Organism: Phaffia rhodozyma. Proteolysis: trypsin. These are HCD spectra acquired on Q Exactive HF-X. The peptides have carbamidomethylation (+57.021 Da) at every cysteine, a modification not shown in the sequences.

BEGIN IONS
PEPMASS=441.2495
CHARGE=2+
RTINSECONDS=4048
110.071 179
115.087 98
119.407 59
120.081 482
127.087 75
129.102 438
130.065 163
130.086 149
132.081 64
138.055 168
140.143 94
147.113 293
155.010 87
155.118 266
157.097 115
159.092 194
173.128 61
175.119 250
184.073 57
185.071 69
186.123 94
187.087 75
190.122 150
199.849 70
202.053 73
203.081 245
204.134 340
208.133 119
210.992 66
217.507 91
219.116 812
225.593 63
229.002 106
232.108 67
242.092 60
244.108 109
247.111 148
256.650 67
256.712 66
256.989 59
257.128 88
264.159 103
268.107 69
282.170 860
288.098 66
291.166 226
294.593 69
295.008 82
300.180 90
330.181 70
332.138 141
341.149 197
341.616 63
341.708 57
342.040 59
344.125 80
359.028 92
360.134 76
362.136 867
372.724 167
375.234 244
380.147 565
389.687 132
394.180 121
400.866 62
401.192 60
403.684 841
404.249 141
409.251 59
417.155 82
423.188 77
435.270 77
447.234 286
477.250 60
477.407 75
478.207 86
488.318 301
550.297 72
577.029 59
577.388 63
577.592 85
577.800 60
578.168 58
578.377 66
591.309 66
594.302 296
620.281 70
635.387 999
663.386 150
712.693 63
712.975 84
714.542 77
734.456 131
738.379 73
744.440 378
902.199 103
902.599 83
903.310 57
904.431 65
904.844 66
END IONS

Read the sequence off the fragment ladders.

The precursor is at m/z 441.2495, its charge is 2+, and its neutral mass is 880.484 Da.

y ladder from the C-terminus, baseline water + proton = 19.018:
y1 175.119: +156.101 = R
y3 375.234: +200.115 = a gap (could be L/I + S, or T + V, in either order)
y4 488.318: +113.084 = L/I
y5 635.387: +147.069 = F
y6 734.456: +99.069 = V
The gap from the last y ion to the whole peptide (MH+) is 147.04, which corresponds to M(+15.99)

b-ion ladder, read starting at the N-terminus, from a single proton (1.007):
b2 247.111: +246.104 = a gap (could be M(+15.99) + V, in either order)
b3 394.180: +147.069 = F

Combined: M[+15.9949]VFL<200.115>R. These steps give only the mass of each gap. Read L as L or I.

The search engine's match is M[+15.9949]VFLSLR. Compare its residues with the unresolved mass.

The gap of 200.115 is SL, calculated 200.116.
Peptide mass: 880.484 Da (calculated).

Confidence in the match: very strong
Ion assignments: immonium F at 120.081, y1 at 175.119, a2 at 219.116, b2 at 247.111, b3-CH4SO at 330.181, y3 at 375.234, b3 at 394.180, prec-CH4SO 2+ at 409.251, y4 at 488.318, y5 at 635.387, y6 at 734.456